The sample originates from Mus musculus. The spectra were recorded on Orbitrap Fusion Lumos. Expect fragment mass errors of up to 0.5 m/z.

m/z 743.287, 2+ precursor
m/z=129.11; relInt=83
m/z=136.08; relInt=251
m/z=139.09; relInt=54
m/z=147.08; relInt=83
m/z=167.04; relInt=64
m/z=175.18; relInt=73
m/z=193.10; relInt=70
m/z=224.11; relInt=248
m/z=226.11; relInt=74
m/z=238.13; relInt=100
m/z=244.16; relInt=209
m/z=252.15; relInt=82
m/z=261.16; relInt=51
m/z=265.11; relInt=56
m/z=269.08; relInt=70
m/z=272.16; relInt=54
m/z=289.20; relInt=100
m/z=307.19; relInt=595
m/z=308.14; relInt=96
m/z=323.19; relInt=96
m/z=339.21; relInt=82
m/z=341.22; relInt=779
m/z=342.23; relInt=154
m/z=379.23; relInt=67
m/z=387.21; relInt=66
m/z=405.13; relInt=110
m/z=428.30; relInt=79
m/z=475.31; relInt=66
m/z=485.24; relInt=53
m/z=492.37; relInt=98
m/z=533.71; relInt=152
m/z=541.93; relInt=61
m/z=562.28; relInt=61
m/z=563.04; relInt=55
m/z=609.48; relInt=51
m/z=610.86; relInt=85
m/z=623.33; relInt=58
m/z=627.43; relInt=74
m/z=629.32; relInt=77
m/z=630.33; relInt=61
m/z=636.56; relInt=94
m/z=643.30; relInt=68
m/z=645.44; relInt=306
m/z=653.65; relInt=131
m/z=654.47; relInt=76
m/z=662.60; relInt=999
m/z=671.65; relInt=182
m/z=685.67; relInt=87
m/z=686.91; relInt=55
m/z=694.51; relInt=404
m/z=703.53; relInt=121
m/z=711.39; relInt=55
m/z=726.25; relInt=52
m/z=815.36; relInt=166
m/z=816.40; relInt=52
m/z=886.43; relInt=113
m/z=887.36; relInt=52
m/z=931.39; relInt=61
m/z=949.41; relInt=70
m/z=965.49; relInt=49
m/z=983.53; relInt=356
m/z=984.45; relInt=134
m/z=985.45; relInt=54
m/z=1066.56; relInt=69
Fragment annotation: 341.22 = y3; 694.51 = prec-98^2+; 983.53 = y11; 224.11 = b3-98; 244.16 = y2; 815.36 = y9; 533.71 = y12-98^2+; 984.45 = y11 M+1; 886.43 = y10; 405.13 = b4-98; 492.37 = y11^2+; 323.19 = y3-18; 610.86 = y14-98^2+; 147.08 = y1; 129.11 = y1-18; 428.30 = y4; 629.32 = y7; 226.11 = y2-18; 1066.56 = y12-98; 643.30 = a6; 167.04 = b2-98; 562.28 = y13-98^2+; 265.11 = b2; 485.24 = y5; 887.36 = y10 M+1; 965.49 = y11-18
Suggested sequence: S[Phospho]PGT[Phospho]PAGEGSGSPPK, 0.99
Modifications: phosphorylation on S1 and phosphorylation on T4
Explained intensity: 44%
Bonds covered: 10 of 14
From protein: Alpha-adducin (Add1, Q9QYC0)
Residues: 355-369
Taxon: Mus musculus
Precursor neutral mass: 1484.559 Da